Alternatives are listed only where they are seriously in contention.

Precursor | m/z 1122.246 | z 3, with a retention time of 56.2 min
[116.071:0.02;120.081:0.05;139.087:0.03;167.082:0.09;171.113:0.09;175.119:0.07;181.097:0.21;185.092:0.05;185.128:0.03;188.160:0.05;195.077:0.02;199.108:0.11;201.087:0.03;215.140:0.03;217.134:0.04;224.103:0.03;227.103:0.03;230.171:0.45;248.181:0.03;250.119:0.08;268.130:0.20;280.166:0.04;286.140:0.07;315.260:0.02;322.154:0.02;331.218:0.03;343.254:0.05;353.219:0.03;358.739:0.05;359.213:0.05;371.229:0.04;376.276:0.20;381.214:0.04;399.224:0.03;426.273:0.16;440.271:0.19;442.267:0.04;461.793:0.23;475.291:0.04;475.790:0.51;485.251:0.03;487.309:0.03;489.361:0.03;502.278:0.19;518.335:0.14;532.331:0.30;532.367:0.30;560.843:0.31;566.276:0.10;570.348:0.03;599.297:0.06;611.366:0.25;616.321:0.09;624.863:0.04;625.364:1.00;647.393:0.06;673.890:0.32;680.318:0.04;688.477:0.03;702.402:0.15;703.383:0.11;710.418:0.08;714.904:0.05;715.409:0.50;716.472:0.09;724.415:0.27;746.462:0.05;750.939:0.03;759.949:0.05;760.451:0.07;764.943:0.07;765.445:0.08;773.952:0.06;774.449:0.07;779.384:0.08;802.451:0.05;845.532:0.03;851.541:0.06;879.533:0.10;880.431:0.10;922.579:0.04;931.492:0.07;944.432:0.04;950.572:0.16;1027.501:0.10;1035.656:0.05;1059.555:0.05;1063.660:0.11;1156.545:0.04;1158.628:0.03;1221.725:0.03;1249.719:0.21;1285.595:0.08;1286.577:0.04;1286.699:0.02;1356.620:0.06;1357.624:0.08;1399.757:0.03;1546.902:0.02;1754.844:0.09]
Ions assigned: y1 +R = 175.119, y2 +M[Oxidation] = 322.154, y4 +PF = 566.276, y5 +N = 680.318, y7 +TY = 944.432, b1 +[TMT6plex]-E = 359.213, b2 +K[TMT6plex] = 716.472, b2^2 = 358.739, b3 +Y = 879.533, b3^2 = 440.271, b4 +A = 950.572, b4^2 = 475.790, b5 +I = 1063.660, b5^2 = 532.331, b6^2 +G = 560.843, b7 +E = 1249.719, b7^2 = 625.364, b8^2 +P = 673.890, b9^2 +T = 724.415, b10 +V = 1546.902, b10^2 = 773.952, y4-64 = 502.278, y5-64 = 616.321, y6-64 = 779.384, y7-64 = 880.431, y8-64 = 1027.501, y9-64 = 1156.545, y11-64 = 1356.620, y15-64 = 1754.844, b9-18^2 = 715.409, b10-18^2 = 764.943, a1 = 331.218, a2 = 688.477, a3 = 851.541, a4 = 922.579, a5 = 1035.656, a7 = 1221.725, internal PS-18 = 167.082, internal IG = 171.113, internal PT-18 = 181.097, internal PS = 185.092, internal AI = 185.128, internal PT = 199.108, internal AE = 201.087, internal TL = 215.140, internal EP = 227.103, internal PST-18 = 268.130, internal PST = 286.140, internal PSTL = 399.224, imm F = 120.081, whole tag = 230.171, b10-18^2 M+1 = 765.445, b10^2 M+1 = 774.449, y11-64 M+1 = 1357.624
Best match: [TMT6plex]-EK[TMT6plex]YAIGEPTVPSTLAEEFTYNPFM[Oxidation]R, 0.99
PTMs: a TMT 6/10/11-plex tag on the N-terminus, a TMT 6/10/11-plex tag on K2 and oxidation on M24; Chemical formula: C148[13C]8H236N32[15N]2O46S; Theoretical neutral mass: 3363.7103 Da; Explained intensity: 70%; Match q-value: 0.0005; Taxon: Mus musculus; Residues whose order the peaks leave open: P11-F18, T19-Y20, P22-F23

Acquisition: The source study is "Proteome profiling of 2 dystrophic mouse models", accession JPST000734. Taxonomy: Mus musculus. Experimental condition: strain: C57BL/6 background; material: tibialis anterior muscle; health: mixed: healthy and Duchenne muscular dystrophy models; multiplexed genotypes: wild type, mdx, mdx52 (3 mice each); fraction: IEF fraction 49. The protein sample was treated with trypsin for digestion. Tandem mass spectra were obtained on Q Exactive by means of HCD fragmentation.